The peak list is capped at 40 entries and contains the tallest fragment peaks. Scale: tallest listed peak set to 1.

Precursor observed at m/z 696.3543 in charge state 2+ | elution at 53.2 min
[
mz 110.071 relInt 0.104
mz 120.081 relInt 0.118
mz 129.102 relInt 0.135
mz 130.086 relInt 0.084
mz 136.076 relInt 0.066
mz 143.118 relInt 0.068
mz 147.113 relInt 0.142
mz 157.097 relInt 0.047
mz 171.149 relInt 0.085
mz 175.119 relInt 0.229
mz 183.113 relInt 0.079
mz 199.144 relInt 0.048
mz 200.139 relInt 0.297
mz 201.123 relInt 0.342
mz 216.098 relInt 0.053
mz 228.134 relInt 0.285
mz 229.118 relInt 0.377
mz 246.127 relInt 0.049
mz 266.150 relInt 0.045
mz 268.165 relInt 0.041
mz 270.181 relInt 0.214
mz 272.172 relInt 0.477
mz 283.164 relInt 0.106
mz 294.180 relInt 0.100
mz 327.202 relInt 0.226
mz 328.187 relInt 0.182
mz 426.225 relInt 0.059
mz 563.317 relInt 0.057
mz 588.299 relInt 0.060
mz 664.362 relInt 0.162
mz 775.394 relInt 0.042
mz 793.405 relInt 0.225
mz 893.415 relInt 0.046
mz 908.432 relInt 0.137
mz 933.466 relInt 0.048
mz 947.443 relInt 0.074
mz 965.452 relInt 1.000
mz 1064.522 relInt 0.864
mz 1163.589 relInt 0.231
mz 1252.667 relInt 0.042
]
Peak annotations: 965.452 (y9+), 1064.522 (y10+), 229.118 (b2+), 201.123 (a2+), 1163.589 (y11+), 175.119 (y1+), 793.405 (y7+), 328.187 (b3+), 664.362 (y6+), 908.432 (y8+), 129.102 (internal VG-CO), 171.149 (internal VV-CO), 947.443 (y9-H2O+), 563.317 (y5+), 199.144 (internal VV), 157.097 (internal VG), 775.394 (y7-H2O+)
Putative peptide: N[Deamidated]LVVGDETTSSLR, probability 0.99
Mods: deamidation on N1 | Elemental formula: C57H98N16O24 | Intensity explained: 60% | Bonds covered: 8 of 12 | Protein match: Collagen alpha-1(XIV) chain (COL14A1, Q05707) | Residues: 740-752 | Species: Homo sapiens | Order not shown by the fragments: N1-L2, T9-L12

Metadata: The sample was prepared from Homo sapiens. Sample details: clinical group: histologically normal; time: adult; material: testis; extract: SDS-PAGE gel protein fractionation; method: gel fractionation, LTQ Orbitrap Elite; fraction: 05. The enzyme used for digestion was trypsin. Ions fragmented via HCD.